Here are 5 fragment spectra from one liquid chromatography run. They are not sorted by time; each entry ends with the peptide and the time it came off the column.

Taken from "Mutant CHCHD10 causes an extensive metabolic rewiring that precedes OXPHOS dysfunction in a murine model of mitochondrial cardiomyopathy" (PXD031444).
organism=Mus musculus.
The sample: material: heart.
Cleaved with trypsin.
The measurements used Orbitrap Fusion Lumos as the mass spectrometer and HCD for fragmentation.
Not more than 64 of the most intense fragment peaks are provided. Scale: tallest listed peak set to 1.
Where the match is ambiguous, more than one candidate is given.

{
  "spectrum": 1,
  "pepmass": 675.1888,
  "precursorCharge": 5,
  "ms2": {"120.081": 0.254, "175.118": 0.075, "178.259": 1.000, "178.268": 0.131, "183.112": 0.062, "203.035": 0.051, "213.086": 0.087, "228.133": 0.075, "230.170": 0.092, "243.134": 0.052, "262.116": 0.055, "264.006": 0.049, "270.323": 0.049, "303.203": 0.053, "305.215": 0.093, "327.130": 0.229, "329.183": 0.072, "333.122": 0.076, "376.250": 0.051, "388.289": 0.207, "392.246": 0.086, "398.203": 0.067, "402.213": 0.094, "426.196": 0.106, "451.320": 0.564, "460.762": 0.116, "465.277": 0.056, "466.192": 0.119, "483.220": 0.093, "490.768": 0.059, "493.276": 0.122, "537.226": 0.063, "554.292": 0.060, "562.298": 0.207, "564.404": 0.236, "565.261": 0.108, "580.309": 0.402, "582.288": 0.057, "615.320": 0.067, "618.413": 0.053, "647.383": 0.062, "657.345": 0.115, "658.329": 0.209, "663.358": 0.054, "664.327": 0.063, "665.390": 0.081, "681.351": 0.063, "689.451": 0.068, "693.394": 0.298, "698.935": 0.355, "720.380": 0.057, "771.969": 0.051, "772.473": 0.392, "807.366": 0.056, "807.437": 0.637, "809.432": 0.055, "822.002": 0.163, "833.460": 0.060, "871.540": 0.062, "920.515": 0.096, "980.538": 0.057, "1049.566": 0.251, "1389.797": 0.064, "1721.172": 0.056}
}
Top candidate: (+304.21)-GMSLNLEPDNVGVVVFGN(+0.98)DK(+304.21)LIK(+304.21) - probable, 90%
Explained peaks:
120.081,immonium F
213.086,internal PD
228.133,internal LN
243.134,internal LE
305.215,tag ion
327.130,internal PDN
426.196,internal PDNV
451.320,y1
465.277,a2
483.220,internal PDNVG
493.276,b2
562.298,b3-18
564.404,y2
580.309,b3
582.288,internal PDNVGV
693.394,b4
698.935,y7^2+
772.473,y8^2+
807.437,b5
822.002,y9^2+
871.540,y10^2+
920.515,b6
1049.566,b7
Retention time: 101.2 min

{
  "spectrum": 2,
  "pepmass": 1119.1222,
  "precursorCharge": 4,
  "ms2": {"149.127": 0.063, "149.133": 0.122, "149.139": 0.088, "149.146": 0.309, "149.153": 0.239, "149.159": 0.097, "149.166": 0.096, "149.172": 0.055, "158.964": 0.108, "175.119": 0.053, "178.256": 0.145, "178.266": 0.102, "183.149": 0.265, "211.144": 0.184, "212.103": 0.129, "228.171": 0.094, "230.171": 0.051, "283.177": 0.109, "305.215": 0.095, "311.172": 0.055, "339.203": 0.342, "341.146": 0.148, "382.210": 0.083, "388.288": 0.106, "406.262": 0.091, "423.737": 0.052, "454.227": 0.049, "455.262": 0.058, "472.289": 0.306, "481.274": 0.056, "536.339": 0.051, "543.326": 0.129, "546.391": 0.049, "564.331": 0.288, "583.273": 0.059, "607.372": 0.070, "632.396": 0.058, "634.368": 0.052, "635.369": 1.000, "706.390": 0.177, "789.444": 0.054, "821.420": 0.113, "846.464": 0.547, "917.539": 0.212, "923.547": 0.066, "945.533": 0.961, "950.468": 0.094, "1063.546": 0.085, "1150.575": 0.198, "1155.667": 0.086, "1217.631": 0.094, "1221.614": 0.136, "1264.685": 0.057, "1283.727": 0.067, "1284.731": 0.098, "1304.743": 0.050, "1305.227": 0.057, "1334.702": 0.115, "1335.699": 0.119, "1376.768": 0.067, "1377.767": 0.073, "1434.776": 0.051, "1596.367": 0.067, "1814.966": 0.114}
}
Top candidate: (+304.21)-TSAAPGGVPLQPQDLEFTK(+304.21)LPNGLVIASLEN(+0.98)YAPLSR - confident, 99%
Explained peaks:
175.119,y1
183.149,internal PL-28
211.144,internal PL
212.103,internal PN
305.215,tag ion
311.172,internal PGGV
339.203,internal PLQ
341.146,internal PQD
382.210,internal LPNG
406.262,b1
454.227,internal PQDL
455.262,y4-17
472.289,y4
481.274,internal PNGLV
536.339,a3
543.326,y5
546.391,internal K(+304.21)L
564.331,b3
583.273,internal PQDLE
607.372,a4
635.369,b4
706.390,y6
789.444,b6
821.420,y7
846.464,b7
917.539,a8
945.533,b8
950.468,y8
1063.546,y9
1150.575,y10
1155.667,b10
1221.614,y11
1283.727,b11
1284.731,b11 isotope
1304.743,y21^2+
1334.702,y12
1335.699,y12 isotope
1814.966,y17
Retention time: 116.5 min

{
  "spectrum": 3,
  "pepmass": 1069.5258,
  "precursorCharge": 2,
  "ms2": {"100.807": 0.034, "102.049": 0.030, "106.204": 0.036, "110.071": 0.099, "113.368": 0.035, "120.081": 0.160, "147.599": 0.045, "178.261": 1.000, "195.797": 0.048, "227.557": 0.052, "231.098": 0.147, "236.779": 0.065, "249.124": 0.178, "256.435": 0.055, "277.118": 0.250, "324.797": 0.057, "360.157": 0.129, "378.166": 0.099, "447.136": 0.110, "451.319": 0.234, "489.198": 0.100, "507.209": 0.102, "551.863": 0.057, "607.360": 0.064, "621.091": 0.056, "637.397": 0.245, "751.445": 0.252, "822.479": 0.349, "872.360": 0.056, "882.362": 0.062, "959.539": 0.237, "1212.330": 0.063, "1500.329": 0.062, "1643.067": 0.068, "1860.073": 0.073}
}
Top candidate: FETEISEDDIHANWK(+304.21) - confident, 99%
Explained peaks:
110.071,immonium H
120.081,immonium F
231.098,internal ET
249.124,a2
277.118,b2
360.157,b3-18
378.166,b3
447.136,internal SEDD
451.319,y1
489.198,b4-18
507.209,b4
637.397,y2
751.445,y3
822.479,y4
959.539,y5
Retention time: 55.0 min

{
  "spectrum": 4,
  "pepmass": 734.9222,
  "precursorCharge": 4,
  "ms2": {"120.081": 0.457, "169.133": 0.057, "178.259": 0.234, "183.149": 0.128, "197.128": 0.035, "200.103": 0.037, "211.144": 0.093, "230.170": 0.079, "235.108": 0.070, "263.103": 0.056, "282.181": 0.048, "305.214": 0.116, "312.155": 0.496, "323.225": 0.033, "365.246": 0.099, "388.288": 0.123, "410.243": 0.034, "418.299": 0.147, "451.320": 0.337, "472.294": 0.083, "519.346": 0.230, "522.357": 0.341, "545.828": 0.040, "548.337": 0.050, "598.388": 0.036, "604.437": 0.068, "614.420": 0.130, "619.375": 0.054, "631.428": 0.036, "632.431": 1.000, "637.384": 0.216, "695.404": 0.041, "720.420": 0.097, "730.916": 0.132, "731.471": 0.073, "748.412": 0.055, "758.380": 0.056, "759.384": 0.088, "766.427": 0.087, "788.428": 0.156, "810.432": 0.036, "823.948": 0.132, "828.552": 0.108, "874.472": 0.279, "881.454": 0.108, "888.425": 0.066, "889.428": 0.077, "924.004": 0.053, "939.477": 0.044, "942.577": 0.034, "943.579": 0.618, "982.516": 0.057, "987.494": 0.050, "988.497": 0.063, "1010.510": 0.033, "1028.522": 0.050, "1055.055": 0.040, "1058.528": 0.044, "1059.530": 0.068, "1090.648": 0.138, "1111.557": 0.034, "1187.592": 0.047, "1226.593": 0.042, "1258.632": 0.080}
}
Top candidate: (+304.21)-ITLPVDFVTADK(+304.21)FDEN(+0.98)AK(+304.21) - probable, 90%
Explained peaks:
120.081,immonium F
169.133,internal PV-28
183.149,internal LP-28
197.128,internal PV
211.144,internal LP
235.108,internal DF-28
263.103,internal DF
305.214,tag ion
312.155,internal PVD
418.299,b1
451.320,y1
519.346,b2
522.357,y2
548.337,internal DK(+304.21)
604.437,a3
614.420,b3-18
619.375,y3-18
632.431,b3
637.384,y3
695.404,internal DK(+304.21)F
720.420,internal TADK(+304.21)
730.916,y7^2+
748.412,y4-18
766.427,y4
788.428,y8^2+
810.432,internal DK(+304.21)FD
823.948,y9^2+
828.552,b5
874.472,y10^2+
881.454,y5
924.004,y11^2+
943.579,b6
1010.510,y6-18
1028.522,y6
1055.055,y13^2+
1090.648,b7
Retention time: 95.9 min

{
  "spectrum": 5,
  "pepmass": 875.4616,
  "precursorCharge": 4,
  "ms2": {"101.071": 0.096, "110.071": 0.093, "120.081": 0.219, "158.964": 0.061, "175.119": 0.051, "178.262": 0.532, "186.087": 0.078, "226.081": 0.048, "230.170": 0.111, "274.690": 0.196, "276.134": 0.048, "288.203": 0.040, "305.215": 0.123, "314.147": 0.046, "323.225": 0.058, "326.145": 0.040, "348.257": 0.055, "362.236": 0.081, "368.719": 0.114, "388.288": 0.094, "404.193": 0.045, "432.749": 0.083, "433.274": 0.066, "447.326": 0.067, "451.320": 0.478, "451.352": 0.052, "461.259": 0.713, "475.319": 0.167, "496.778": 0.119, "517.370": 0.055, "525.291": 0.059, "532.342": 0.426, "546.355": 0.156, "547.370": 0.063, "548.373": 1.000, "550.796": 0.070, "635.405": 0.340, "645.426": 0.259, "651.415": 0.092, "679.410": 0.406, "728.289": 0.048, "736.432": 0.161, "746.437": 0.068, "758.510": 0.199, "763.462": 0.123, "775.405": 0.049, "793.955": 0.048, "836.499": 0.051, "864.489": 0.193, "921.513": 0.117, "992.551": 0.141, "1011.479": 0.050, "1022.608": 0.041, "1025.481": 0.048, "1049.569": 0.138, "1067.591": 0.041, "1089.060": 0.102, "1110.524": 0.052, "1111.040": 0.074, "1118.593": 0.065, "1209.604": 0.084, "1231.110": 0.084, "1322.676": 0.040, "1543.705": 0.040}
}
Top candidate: (+304.21)-GIGFGQGAGC(+57.02)LSTDTGEHLGLQFQQSPK(+304.21) - probable, 90%
Explained peaks:
101.071,immonium Q
110.071,immonium H
120.081,immonium F
186.087,internal GQ
274.690,y2^2+
276.134,internal QF
305.215,tag ion
314.147,internal GQGA
362.236,b1
404.193,internal QFQ
447.326,a2
451.320,y1
475.319,b2
532.342,b3
548.373,y2
635.405,y3
651.415,a4
679.410,b4
736.432,b5
746.437,y4-17
763.462,y4
793.955,y11^2+
836.499,a6
864.489,b6
921.513,b7
992.551,b8
1025.481,b18^2+
1049.569,b9
1089.060,y17^2+
1209.604,b10
1231.110,b22^2+
1322.676,b11
Retention time: 74.1 min